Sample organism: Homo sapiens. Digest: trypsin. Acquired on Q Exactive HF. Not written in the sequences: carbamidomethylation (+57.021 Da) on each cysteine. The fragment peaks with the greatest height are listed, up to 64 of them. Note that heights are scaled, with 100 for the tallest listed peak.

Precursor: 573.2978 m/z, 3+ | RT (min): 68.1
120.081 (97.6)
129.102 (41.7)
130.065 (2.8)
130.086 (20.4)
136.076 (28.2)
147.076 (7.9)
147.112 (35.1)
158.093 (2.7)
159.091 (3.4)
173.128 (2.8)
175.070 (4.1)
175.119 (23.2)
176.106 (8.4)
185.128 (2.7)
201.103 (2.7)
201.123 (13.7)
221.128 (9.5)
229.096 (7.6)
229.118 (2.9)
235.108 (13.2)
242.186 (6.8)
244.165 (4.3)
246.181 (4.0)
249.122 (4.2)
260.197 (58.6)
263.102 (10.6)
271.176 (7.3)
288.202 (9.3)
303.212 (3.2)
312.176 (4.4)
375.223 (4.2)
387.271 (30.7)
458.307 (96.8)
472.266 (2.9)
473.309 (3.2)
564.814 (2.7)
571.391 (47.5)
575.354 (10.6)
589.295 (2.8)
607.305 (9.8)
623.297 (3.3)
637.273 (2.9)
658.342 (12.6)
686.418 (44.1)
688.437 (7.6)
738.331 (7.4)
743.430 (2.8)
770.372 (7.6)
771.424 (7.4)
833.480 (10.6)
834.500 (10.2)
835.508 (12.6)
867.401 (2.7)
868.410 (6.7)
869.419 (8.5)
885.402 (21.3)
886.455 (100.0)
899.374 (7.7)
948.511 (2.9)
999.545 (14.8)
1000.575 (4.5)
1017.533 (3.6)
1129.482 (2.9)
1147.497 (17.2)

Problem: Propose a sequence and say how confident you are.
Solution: FTKETYDFDIAVLR (very high)

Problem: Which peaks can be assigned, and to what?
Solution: y1 +R 175.119 | y2 +L 288.202 | y3 +V 387.271 | y4 +A 458.307 | y5 +I 571.391 | y6 +D 686.418 | y7 +F 833.480 | y8 +D 948.511 | b2 +FT 249.122 | b5 +KET 607.305 | b6 +Y 770.372 | b7 +D 885.402 | b9 +FD 1147.497 | y1-17 158.093 | y2-17 271.176 | b5-18 589.295 | b9-18 1129.482 | a2 221.128 | int IA 185.128 | int DI-28 201.123 | int DI 229.118 | int DF-28 235.108 | int DF 263.102 | Imm-F 120.081 | Imm-Y 136.076

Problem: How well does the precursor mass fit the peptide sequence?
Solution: The m/z should be 573.2980 in theory, so the error is -0.4 ppm.

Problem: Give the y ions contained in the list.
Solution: y1, y2, y3, y4, y5, y6, y7 and y8.

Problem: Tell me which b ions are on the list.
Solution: b2, b5, b6, b7 and b9.

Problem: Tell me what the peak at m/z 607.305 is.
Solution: m/z 607.305 corresponds to b5, i.e. the first 5 residues (FTKET), charge 1+.